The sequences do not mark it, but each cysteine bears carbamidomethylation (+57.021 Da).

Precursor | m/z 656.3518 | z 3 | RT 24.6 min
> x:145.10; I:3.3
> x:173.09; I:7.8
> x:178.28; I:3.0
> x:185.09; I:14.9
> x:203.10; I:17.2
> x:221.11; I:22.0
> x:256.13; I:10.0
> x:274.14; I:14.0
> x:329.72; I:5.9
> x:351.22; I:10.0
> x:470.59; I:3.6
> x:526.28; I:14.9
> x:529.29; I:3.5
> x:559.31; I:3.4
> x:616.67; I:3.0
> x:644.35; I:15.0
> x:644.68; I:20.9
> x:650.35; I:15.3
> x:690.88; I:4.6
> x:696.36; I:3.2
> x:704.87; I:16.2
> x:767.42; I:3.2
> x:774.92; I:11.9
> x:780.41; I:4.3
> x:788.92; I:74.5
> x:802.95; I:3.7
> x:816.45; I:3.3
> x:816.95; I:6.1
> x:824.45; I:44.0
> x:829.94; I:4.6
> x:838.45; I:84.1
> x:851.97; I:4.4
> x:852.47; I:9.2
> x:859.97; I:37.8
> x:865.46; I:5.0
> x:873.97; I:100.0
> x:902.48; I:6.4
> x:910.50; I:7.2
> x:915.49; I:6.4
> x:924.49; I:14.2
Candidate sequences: no reliable match

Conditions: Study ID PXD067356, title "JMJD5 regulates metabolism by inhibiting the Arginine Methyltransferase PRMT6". The study's record names Homo sapiens and Mus musculus. The peptides come from proteins digested with trypsin. Fragment spectra were generated by HCD and measured on Orbitrap Fusion Lumos.